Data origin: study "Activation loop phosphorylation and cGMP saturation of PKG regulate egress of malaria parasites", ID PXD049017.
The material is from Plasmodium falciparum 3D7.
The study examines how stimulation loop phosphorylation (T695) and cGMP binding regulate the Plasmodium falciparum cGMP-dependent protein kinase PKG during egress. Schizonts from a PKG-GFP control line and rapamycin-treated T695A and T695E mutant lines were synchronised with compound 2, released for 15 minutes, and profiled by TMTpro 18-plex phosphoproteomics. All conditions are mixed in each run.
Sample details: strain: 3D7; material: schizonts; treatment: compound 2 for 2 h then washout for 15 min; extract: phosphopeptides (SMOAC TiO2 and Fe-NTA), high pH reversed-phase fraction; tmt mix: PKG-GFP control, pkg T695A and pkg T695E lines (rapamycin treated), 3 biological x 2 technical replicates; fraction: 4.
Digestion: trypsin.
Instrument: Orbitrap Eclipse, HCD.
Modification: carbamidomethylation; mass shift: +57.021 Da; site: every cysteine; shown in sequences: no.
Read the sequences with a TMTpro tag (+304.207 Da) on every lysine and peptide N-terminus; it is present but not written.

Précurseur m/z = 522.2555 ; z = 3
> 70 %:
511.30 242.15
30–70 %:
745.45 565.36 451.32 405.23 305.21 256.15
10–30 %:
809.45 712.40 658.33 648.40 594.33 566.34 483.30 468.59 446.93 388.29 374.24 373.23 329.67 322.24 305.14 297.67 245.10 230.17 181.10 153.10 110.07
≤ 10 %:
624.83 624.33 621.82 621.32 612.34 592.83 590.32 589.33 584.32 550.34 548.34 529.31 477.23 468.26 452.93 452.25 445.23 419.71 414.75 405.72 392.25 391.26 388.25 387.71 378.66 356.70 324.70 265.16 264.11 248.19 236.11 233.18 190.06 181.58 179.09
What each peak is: 110.07 is imm. H, 245.10 is int. M(ox)P, 256.15 is b2-H3PO4 2+, 305.14 is b2 2+, 305.21 is intact tag, 324.70 is y3-CH4SO 2+, 329.67 is b3-H3PO4 2+, 356.70 is y3 2+, 373.23 is y4-CH4SO 2+, 378.66 is b3 2+, 405.23 is y4 2+, 451.32 is y1, 511.30 is b2-H3PO4, 548.34 is y2-NH3, 565.36 is y2, 648.40 is y3-CH4SO, 658.33 is b3-H3PO4, 712.40 is y3, 745.45 is y4-CH4SO, 809.45 is y4
Rank 1: S(ph)HM(ox)PM(ox)NK
P(correct): 99%
Runners-up: none
PTMs: phosphorylation on S1, oxidation on M3 and oxidation on M5 | Molecular formula: C50[13C]14H108N13[15N]4O21PS2 | Calculated mass: 1563.7436 Da | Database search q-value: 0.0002 | Measured neutral mass: 1563.745 Da | Order not fixed by the main ion series: S1-H2